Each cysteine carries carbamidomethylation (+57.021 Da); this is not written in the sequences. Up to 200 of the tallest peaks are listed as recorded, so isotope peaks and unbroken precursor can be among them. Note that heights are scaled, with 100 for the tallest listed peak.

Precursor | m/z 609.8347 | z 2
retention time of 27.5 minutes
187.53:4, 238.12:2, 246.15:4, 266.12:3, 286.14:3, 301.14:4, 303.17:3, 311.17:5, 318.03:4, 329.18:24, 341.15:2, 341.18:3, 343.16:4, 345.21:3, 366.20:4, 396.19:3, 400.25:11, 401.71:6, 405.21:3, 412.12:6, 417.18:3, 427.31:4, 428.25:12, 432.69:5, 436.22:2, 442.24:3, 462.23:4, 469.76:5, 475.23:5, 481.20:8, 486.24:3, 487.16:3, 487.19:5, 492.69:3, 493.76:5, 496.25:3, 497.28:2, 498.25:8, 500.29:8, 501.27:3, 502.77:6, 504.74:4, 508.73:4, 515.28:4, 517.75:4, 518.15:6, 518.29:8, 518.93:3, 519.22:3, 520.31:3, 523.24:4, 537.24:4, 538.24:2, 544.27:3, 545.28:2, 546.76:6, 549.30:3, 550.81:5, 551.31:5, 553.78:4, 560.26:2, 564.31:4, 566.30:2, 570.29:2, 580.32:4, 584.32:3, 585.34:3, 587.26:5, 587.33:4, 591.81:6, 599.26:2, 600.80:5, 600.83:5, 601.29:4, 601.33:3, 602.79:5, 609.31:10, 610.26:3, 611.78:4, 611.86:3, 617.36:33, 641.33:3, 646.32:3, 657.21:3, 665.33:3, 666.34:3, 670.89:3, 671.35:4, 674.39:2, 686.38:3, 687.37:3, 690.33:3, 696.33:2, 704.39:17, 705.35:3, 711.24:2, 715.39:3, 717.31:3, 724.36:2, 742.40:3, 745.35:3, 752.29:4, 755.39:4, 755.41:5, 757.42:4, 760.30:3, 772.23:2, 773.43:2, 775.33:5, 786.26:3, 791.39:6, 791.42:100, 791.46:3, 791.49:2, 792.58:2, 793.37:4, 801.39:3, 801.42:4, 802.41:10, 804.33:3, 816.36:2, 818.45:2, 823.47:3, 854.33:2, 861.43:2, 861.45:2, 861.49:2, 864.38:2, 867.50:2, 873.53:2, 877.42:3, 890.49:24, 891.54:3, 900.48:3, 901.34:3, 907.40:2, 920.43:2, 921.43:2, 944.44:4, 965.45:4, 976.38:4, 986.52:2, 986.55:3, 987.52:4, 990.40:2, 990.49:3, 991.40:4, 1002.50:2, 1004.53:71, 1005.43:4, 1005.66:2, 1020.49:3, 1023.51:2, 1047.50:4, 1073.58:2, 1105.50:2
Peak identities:
- y8, 791.42
- y10, 1004.53
- y6, 617.36
- y9, 890.49
- b3, 329.18
- y7, 704.39
- b4, 428.25
- y5, 518.29
- b5-NH3, 498.25
- y10++, 502.77
- b3-H2O, 311.17
- y11-NH3++ iso1, 551.31
- y10-H2O++, 493.76
- parent-H2O++, 600.83
- y11-NH3++, 550.81
- y10-NH3, 987.52
- b5, 515.28
- y5-NH3, 501.27
- y7-H2O, 686.38
- parent-NH3++, 601.33
- b5-H2O, 497.28
- y10-H2O, 986.52
Proposed peptide: TINVSSVNLGSK
Est. probability: 0.99
PTMs: none
Theoretical neutral mass: 1217.6616 Da
Source protein: Autotransporter protein (CCNA_00290, A0A0H3C5K7)
Location: 622-633
Neutral mass: 1217.655 Da
Peptide ends: one end was not made by the enzyme
Order not fixed by the main ion series: T1-I2, N8-K12

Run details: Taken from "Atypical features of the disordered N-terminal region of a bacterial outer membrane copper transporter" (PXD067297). This sample is of Caulobacter vibrioides NA1000 origin. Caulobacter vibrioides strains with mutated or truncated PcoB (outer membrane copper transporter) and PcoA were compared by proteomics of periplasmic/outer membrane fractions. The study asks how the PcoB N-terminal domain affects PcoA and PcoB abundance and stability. Recorded for this sample: strain: NA1000; medium: PYE. The protease here was trypsin. Instrument used: timsTOF Pro.